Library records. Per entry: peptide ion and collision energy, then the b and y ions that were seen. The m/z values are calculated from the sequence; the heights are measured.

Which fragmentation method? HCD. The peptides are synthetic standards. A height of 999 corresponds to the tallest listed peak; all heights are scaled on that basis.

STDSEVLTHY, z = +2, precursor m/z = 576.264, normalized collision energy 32
182.081	250	y1
189.087	679	b2
304.114	190	b3
319.140	999	y2
391.146	80	b4
420.188	629	y3
533.272	470	y4
632.340	490	y5
761.383	240	y6
848.415	559	y7
963.442	939	y8

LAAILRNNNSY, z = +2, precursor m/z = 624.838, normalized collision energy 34
182.081	210	y1
185.128	999	b2
256.166	699	b3
269.113	210	y2
369.250	120	b4
568.296	30	y10²⁺
638.435	90	b6
752.478	40	b7
767.343	300	y6
866.521	130	b8
880.427	599	y7
980.564	180	b9
993.511	300	y8
1064.548	749	y9
1135.585	290	y10

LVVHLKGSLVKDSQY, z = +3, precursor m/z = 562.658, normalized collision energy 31
182.081	370	y1
213.160	400	b2
310.140	20	y2
312.228	30	b3
417.763	40	b8²⁺
449.287	80	b4
474.305	40	b9²⁺
523.840	60	b10²⁺
587.887	20	b11²⁺
619.343	60	y11²⁺
640.294	100	y5
645.401	40	b12²⁺
687.872	999	y12²⁺
690.466	30	b6
737.407	509	y13²⁺
739.362	100	y6
752.946	150	b14²⁺
786.941	100	y14²⁺
834.520	60	b8
852.446	20	y7
996.500	60	y9
1046.672	40	b10
1124.595	40	y10
1237.679	30	y11

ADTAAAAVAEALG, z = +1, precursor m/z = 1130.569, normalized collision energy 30
288.119	70	b3
359.156	120	b4
430.193	290	b5
501.230	679	b6
572.267	999	b7
671.336	539	b8
742.373	270	b9
871.416	210	b10
942.453	70	b11

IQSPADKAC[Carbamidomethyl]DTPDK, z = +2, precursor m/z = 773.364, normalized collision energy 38
147.113	320	y1
242.150	939	b2
262.140	290	y2
329.182	330	b3
359.193	999	y3
460.240	609	y4
467.719	30	y8²⁺
560.751	70	y10²⁺
575.267	80	y5
609.277	470	y11²⁺
652.793	240	y12²⁺
735.298	370	y6
806.335	529	y7
934.430	370	y8
1049.457	270	y9
1086.488	30	b10
1120.494	240	y10
1217.547	579	y11
1304.579	390	y12

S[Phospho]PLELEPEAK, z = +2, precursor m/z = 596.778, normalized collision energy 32
147.113	250	y1
218.150	320	y2
378.142	130	b3
444.245	739	y4
507.185	50	b4
513.279	120	y9²⁺
573.288	140	y5
686.372	300	y6
815.415	999	y7
928.499	210	y8

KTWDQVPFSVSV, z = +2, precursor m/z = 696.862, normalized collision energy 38
118.086	250	y1
205.118	969	y2
230.150	40	b2
304.187	20	y3
379.695	30	b6²⁺
416.229	40	b3
428.222	20	b7²⁺
531.256	150	b4
635.340	70	y6
659.315	210	b5
758.383	999	b6
855.436	20	b7
1002.504	100	b8
1089.536	110	b9
1188.605	10	b10

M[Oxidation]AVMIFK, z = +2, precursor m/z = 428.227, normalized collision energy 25
147.113	389	y1
219.080	389	b2
294.181	721	y2
318.148	389	b3
319.191	55	y5²⁺
407.265	333	y3
449.189	111	b4
538.306	943	y4
562.273	55	b5
637.374	999	y5
708.411	555	y6

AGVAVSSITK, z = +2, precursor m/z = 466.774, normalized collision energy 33
129.066	100	b2
147.113	320	y1
228.134	430	b3
248.160	290	y2
268.158	20	y5²⁺
299.171	160	b4
361.245	60	y3
448.277	150	y4
535.309	519	y5
634.377	629	y6
705.414	999	y7
804.483	70	y8
861.504	100	y9

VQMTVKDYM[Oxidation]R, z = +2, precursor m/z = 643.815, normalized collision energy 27
175.119	190	y1
228.134	999	b2
359.175	150	b3
460.222	110	b4
464.731	90	y7²⁺
485.218	260	y3
530.252	559	y8²⁺
594.281	500	y9²⁺
600.245	260	y4
728.340	350	y5
802.413	140	b7
827.408	210	y6
928.456	500	y7
1059.496	729	y8

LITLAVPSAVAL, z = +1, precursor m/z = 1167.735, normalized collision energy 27
227.175	10	b2
328.223	40	b3
441.307	50	b4
512.344	340	b5
557.329	999	y6
611.413	310	b6
656.398	110	y7
708.465	10	b7
727.435	10	y8
795.497	20	b8
866.535	100	b9
965.603	60	b10
1036.640	20	b11

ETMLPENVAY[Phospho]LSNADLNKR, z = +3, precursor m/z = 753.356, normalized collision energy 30
175.119	90	y1
231.098	40	b2
362.138	200	b3
515.786	30	y9²⁺
530.341	60	y4
672.819	50	y11²⁺
722.353	50	y12²⁺
779.375	100	y13²⁺
830.448	60	y7
843.896	110	y14²⁺
892.422	999	y15²⁺
917.480	140	y8
948.964	120	y16²⁺
1014.485	40	y17²⁺
1030.564	50	y9
1273.594	90	y10
1344.631	140	y11